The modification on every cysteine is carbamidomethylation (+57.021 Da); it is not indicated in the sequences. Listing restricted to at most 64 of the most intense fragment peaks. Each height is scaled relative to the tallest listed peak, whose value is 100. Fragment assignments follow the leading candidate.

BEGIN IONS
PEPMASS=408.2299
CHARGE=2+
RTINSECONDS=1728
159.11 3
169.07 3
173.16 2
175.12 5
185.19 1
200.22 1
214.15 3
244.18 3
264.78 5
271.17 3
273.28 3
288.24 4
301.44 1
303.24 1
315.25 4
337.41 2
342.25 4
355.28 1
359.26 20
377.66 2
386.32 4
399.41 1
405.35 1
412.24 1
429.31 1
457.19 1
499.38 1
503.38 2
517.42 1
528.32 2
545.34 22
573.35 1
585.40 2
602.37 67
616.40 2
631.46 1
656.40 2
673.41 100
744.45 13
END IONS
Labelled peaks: 175.12 -> y1, 288.24 -> y2, 359.26 -> y3, 545.34 -> y4, 273.28 -> y4²⁺, 602.37 -> y5, 673.41 -> y6, 744.45 -> y7, 214.15 -> b3, 342.25 -> y3-NH3, 585.40 -> y5-NH3, 159.11 -> W immonium
What it could be:
1. AAAGWALR - 99%
Intensity explained: 83%
Cleavages seen: 7 of 7
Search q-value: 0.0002
Observed mass: 814.445 Da

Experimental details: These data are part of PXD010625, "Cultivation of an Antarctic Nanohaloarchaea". Conditions of this sample: run type: fraction series; organism: Candidatus Nanohaloarchaeum antarcticus with Halorubrum lacusprofundi (enrichment co-culture); material: cells (whole cell protein extract); extract: SDS-PAGE gel slice, in-gel trypsin digest; fraction: gel slice 52-95 kDa. Proteolysis: trypsin. Analysis was carried out on Orbitrap Fusion Lumos. Fragments were measured at unit resolution, so match them within 0.5 m/z.